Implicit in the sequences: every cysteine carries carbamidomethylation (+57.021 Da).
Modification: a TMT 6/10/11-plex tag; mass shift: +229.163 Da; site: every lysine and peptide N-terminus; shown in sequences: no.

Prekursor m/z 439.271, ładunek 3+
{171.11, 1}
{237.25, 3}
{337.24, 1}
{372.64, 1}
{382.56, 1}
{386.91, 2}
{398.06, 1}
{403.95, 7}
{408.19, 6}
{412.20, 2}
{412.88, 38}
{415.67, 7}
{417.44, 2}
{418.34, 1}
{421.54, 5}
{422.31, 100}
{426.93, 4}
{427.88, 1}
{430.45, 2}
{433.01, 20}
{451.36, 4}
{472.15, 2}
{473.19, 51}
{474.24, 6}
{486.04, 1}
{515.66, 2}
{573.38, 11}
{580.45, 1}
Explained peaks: y2 at 473.19 | y2++ at 237.25 | y8++ at 515.66 | b7++ at 422.31 | y2 13C at 474.24
Possible identities:
  GDIGLTGPK, fairly confident
Modified residues: only the fixed ones | Elemental formula: C53[13C]8H104N12[15N]2O17 | Monoisotopic mass: 1314.7913 Da | Intensity explained: 57% | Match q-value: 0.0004 | Protein: Macrophage receptor MARCO (Marco, Q60754)

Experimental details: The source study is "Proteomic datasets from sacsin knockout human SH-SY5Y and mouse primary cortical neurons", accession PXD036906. Sample: Mus musculus. Digestion: trypsin. Fragmentation = CID. Fragments were measured at unit resolution, so match them within 0.5 m/z.